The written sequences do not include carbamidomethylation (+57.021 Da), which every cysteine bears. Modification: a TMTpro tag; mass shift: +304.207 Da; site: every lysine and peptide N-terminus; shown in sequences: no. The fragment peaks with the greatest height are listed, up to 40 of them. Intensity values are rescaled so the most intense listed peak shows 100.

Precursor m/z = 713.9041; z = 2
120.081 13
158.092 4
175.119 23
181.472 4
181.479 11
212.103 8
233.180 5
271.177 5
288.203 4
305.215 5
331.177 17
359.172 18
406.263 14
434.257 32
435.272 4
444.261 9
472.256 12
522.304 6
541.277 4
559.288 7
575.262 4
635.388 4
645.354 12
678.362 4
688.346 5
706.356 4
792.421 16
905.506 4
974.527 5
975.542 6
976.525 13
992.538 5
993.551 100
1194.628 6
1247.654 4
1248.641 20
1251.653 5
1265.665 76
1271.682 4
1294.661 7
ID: EPGGFLSFLR
How sure: very high
Modifications: only the fixed ones | Formula: C61[13C]7H104N14[15N]2O17 | Calculated mass: 1425.7941 Da | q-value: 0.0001 | Species: Mus musculus | Residues the ladder does not order: P2-G4
Peak labels:
120.081 13 imm F
158.092 4 y1-NH3
175.119 23 y1
181.472 4 unassigned
181.479 11 unassigned
212.103 8 int. PGG
233.180 5 unassigned
271.177 5 y2-NH3
288.203 4 y2
305.215 5 intact tag
331.177 17 unassigned
359.172 18 int. PGGF
406.263 14 a1
434.257 32 b1
435.272 4 y3
444.261 9 unassigned
472.256 12 int. PGGFL
522.304 6 y4
541.277 4 unassigned
559.288 7 int. PGGFLS
575.262 4 unassigned
635.388 4 y5
645.354 12 b4
678.362 4 unassigned
688.346 5 unassigned
706.356 4 unassigned
792.421 16 b5
905.506 4 b6
974.527 5 b7-H2O
975.542 6 y9-H2O
976.525 13 y9-NH3
992.538 5 b7
993.551 100 y9
1194.628 6 unassigned
1247.654 4 unassigned
1248.641 20 unassigned
1251.653 5 unassigned
1265.665 76 unassigned
1271.682 4 unassigned
1294.661 7 unassigned

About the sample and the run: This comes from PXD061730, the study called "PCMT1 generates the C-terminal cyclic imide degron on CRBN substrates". Organisms in this study: Homo sapiens and Mus musculus. Proteolytic enzyme: trypsin. Instrument: Orbitrap Eclipse (fragmentation by HCD).